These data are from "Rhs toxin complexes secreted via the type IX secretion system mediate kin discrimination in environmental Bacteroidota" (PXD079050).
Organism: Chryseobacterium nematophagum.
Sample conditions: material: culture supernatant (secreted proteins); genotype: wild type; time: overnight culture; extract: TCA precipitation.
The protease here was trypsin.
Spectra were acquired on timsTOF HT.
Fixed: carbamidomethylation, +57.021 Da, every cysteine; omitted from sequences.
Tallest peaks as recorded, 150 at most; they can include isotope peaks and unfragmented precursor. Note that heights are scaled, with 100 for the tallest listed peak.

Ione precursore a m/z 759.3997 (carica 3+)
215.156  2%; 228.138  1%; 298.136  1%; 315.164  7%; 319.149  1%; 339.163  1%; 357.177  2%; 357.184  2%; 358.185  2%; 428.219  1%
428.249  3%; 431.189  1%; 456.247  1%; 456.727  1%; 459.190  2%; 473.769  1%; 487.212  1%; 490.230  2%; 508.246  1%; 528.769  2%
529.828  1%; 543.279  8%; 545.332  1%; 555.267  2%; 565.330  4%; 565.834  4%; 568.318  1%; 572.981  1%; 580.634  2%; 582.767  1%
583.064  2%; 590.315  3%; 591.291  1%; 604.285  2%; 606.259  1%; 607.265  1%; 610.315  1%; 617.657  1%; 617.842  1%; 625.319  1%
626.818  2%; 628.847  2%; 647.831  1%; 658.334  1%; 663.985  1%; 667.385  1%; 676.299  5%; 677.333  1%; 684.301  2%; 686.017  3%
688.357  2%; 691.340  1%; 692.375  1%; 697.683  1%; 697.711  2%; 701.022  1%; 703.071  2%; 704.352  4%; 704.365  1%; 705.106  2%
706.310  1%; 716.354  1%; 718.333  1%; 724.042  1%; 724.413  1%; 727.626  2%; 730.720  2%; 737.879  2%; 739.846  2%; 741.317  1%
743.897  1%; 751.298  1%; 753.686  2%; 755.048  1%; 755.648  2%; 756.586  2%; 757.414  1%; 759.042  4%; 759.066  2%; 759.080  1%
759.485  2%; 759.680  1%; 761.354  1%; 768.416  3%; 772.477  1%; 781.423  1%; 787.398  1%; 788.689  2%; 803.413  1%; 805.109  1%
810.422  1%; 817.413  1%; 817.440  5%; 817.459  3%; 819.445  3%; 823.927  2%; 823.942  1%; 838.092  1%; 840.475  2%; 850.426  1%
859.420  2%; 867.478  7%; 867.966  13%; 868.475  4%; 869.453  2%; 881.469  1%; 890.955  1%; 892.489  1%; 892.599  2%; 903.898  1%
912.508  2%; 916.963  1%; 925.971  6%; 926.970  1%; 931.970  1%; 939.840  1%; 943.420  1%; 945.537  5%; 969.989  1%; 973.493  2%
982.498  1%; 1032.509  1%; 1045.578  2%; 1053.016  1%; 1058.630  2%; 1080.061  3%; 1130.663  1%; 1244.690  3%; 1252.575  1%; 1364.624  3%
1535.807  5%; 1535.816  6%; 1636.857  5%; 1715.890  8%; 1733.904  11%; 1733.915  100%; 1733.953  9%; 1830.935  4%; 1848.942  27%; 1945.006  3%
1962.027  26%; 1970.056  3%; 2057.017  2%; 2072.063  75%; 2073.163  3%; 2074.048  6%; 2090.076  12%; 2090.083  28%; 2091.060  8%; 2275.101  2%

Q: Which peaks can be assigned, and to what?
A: y5 590.315, y6 704.352, y7 817.440, y8 945.537, y9 1058.630, y10++ 565.330, y11 1244.690, y13 1535.807, y13++ 768.416, y14 1636.857, y15 1733.904, y16 1848.942, y17 1962.027, y18 2090.076, b3 315.164, b4 428.249, b5 543.279, b9 1032.509, y14-NH3++ 810.422, y15-H2O 1715.890, y16-H2O 1830.935, y17-NH3 1945.006, y18-H2O 2072.063, b3-NH3 298.136, internal QLD 357.177, internal VQLD 456.247, internal PTYQ 490.230, internal PTYQDA 676.299, y10++ M+1 565.834

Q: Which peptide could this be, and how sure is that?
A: SVQLDPTYQDAIKLNSEINK
Match probability: 0.99

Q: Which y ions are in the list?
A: y5, y6, y7, y8, y9, y10, y11, y13, y14, y15, y16, y17 and y18.

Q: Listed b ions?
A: b3, b4, b5 and b9.